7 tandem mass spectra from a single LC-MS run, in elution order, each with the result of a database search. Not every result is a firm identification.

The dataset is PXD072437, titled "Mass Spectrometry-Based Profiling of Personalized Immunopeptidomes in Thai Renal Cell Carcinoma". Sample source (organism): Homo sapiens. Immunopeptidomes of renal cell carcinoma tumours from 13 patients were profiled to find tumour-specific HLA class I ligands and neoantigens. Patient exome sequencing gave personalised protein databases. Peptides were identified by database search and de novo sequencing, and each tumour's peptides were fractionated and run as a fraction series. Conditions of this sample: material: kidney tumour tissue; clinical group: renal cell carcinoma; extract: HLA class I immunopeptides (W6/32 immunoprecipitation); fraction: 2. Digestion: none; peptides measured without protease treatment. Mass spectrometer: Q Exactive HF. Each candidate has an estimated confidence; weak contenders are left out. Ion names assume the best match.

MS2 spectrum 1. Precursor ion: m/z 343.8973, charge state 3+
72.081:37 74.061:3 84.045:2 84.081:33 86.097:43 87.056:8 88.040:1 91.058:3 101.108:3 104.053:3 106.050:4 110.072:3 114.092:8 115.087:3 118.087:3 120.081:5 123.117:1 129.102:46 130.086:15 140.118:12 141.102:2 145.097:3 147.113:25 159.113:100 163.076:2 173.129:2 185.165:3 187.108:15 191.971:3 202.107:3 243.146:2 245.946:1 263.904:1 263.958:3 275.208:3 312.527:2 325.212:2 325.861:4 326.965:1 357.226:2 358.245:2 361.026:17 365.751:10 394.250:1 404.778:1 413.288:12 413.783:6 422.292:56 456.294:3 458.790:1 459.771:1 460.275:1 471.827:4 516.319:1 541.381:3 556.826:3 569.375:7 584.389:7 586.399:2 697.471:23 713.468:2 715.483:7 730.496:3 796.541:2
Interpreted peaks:
72.08: imm(V)
74.06: y1++
84.08: imm(K-NH3)
86.10: imm(L/I)
101.11: imm(K)
129.10: y1-H2O
130.09: y1-NH3
147.11: y1
159.11: a2
187.11: b2
275.21: y2
357.23: int ISR
365.75: y6++
413.29: y7-H2O++
413.78: y7-NH3++
422.29: y7++
456.29: int VISR
471.83: y8++
713.47: y6-NH3
730.50: y6
Plausible peptides:
- SVISRVLKK	moderate

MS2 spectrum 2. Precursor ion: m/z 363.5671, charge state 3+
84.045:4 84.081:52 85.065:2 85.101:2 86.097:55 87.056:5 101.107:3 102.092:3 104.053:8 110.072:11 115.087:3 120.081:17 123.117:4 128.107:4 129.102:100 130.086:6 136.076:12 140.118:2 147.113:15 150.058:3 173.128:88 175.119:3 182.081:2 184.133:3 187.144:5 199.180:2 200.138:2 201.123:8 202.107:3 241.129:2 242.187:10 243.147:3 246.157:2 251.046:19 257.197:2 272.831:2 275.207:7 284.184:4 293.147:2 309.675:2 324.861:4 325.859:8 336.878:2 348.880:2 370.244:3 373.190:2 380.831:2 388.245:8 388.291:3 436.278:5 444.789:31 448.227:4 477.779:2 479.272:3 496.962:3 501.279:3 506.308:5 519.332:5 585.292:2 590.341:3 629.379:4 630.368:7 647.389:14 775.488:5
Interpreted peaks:
84.05: imm(Q-NH3)
84.08: imm(K-NH3)
86.10: imm(L/I)
101.11: imm(K)
104.05: imm(M)
129.10: y1-H2O
130.09: y1-NH3
147.11: y1
173.13: a2
201.12: b2
242.19: int LK
257.20: y2-H2O
275.21: y2
370.24: int LKQ
373.19: int QMI
388.25: y6++
388.29: y3
436.28: y7-NH3++
444.79: y7++
519.33: y4
630.37: y5-NH3
647.39: y5
775.49: y6
Plausible peptides:
- SILKQMIKK	very high
Modifications: none
Error: +0.7 ppm
Cleavages seen: 7 of 8
Species: Homo sapiens

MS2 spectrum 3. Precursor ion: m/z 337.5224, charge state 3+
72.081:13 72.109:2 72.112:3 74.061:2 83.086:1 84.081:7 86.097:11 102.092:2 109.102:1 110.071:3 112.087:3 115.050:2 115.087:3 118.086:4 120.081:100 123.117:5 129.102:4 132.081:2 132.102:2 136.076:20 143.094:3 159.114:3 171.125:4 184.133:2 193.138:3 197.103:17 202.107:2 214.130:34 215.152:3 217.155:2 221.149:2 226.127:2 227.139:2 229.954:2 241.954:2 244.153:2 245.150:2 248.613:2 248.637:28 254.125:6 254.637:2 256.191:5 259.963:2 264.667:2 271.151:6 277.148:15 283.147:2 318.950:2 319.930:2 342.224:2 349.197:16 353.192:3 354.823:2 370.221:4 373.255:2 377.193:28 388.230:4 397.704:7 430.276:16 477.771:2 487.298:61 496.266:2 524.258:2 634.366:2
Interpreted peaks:
72.08: imm(V)
112.09: imm(R-NH3)
115.05: int GG
118.09: y1
120.08: imm(F)
136.08: imm(Y)
197.10: b2-NH3
214.13: b2
217.16: y2
244.15: y5++
271.15: int GGR
349.20: a3
370.22: int GGRV
373.26: y3
377.19: b3
397.70: b7++
430.28: y4
487.30: y5
496.27: a4
524.26: b4
634.37: y6
Plausible peptides:
- GRYFGGRVV	very high
Modifications: none
Error: -0.4 ppm
Cleavages seen: 7 of 8
Species: Homo sapiens

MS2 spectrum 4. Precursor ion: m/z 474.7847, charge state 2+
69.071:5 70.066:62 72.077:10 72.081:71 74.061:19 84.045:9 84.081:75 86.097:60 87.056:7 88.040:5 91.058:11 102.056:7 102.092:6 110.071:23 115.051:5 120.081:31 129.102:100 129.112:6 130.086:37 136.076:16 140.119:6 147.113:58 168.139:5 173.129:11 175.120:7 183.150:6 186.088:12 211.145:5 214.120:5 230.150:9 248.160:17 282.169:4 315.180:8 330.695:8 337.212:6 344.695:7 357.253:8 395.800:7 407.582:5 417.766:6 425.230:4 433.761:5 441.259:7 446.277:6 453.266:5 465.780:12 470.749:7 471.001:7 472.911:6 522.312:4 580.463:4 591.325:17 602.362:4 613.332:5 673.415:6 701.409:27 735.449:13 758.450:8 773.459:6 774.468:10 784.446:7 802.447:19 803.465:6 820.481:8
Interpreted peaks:
72.08: imm(V)
74.06: imm(T)
84.08: imm(K-NH3)
86.10: imm(L/I)
87.06: a2
115.05: b2
120.08: imm(F)
129.10: y1-H2O
130.09: y1-NH3
147.11: y1
214.12: b3
230.15: y2-H2O
248.16: y2
417.77: y7++
441.26: b5
446.28: y8++
465.78: precursor-H2O++
673.42: a7
701.41: b7
735.45: y6
774.47: a8
784.45: b8-H2O
802.45: b8
Plausible peptides:
- GGVARLFTK	high
Modifications: none
Error: -0.4 ppm
Cleavages seen: 6 of 8
Species: Homo sapiens

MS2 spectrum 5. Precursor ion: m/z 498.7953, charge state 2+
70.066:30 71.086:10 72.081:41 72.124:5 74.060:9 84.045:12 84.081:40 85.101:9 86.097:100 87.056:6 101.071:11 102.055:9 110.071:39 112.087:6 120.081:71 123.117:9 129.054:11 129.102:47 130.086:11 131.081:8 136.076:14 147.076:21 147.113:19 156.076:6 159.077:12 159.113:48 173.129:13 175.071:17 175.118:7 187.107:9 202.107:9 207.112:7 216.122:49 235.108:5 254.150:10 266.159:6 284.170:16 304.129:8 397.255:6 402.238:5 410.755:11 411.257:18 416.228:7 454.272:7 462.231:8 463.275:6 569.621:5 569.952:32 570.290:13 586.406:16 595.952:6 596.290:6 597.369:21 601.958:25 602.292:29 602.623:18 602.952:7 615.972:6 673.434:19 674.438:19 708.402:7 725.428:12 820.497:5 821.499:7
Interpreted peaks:
84.05: imm(Q-NH3)
84.08: imm(K-NH3)
86.10: imm(L/I)
101.07: imm(Q)
110.07: imm(H)
129.10: y1-H2O
130.09: y1-NH3
131.08: a2
147.11: y1
159.08: b2
254.15: b3-H2O
266.16: y2-H2O
284.17: y2
397.26: y3
410.76: y7-H2O++
454.27: y8-H2O++
463.28: y8++
597.37: y5
708.40: y6-NH3
725.43: y6
820.50: y7-H2O
Plausible peptides:
- ASLQSIIHK	very high
Modifications: none
Error: -0.3 ppm
Cleavages seen: 7 of 8
Species: Homo sapiens

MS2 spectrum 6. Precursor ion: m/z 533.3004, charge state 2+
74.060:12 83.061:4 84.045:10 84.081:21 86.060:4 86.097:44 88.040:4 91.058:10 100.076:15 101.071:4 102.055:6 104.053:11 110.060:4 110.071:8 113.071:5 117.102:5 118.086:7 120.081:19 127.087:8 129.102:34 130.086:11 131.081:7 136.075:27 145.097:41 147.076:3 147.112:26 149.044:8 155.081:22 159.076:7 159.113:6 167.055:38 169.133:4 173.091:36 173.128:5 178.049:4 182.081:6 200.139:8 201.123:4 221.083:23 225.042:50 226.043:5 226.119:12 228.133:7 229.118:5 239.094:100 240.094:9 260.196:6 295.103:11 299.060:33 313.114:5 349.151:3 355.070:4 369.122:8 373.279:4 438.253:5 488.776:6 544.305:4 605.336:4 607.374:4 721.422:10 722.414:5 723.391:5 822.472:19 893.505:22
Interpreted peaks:
74.06: imm(T)
84.08: imm(K-NH3)
86.10: imm(L/I)
120.08: imm(F)
129.10: y1-H2O
130.09: y1-NH3
145.10: a2
147.11: y1
155.08: b2-H2O
173.09: b2
226.12: b3-H2O
260.20: y2
349.15: int NSF
373.28: y3
438.25: y8-H2O++
488.78: y9-H2O++
607.37: y5
721.42: y6
822.47: y7
893.51: y8
Plausible peptides:
- ATATNSFIIK	very high
Modifications: none
Error: -0.3 ppm
Cleavages seen: 7 of 9
Species: Homo sapiens

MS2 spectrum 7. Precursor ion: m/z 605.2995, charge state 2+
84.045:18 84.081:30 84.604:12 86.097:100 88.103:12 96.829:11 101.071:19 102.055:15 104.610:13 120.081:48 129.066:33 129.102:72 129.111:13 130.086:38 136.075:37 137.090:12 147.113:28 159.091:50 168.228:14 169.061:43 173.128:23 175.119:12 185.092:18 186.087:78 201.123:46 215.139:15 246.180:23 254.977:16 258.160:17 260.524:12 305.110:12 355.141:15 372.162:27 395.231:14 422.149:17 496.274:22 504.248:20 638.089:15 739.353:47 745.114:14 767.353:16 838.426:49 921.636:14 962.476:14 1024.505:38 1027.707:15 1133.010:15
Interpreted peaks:
84.05: imm(Q-NH3)
84.08: imm(K-NH3)
101.07: imm(Q)
120.08: imm(F)
129.07: int GA
129.10: y1-H2O
130.09: y1-NH3
147.11: y1
159.09: imm(W)
169.06: b2-NH3
186.09: b2
355.14: b3-NH3
372.16: b3
395.23: y3
496.27: y4
504.25: y9-NH3++
739.35: y7
838.43: y8
1024.51: y9
Plausible peptides:
- GQWVDGATFTK	very high
Modifications: none
Error: +1.5 ppm
Cleavages seen: 6 of 10
Species: Homo sapiens